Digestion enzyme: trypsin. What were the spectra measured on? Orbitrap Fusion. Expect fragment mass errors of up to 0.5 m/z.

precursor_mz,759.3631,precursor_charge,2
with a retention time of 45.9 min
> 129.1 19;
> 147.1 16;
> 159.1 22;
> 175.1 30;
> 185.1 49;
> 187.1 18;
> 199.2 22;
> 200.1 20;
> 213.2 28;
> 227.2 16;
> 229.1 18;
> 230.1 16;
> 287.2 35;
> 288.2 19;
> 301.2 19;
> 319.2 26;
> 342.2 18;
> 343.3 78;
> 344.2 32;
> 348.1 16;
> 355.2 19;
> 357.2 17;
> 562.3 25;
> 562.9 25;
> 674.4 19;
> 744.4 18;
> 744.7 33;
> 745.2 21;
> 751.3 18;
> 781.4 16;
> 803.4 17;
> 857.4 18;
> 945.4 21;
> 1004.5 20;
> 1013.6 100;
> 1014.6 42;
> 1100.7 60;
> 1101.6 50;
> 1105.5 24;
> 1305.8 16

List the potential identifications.
1. DNGMSPLEELIGDK (99%)

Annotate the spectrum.
y1-H2O = 129.1; y1 = 147.1; b2-NH3 = 213.2; b2 = 230.1; b3 = 287.2; y3-H2O = 301.2; y3 = 319.2; y6 = 674.4; y7 = 803.4; a9 = 945.4; y9 = 1013.6; y9 isotope = 1014.6; y10 = 1100.7; y10 isotope = 1101.6

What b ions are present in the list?
b2 and b3.

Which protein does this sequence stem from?
ferredoxin--NADP(+) reductase (Nmar_0253, A9A321), residues 219 to 232.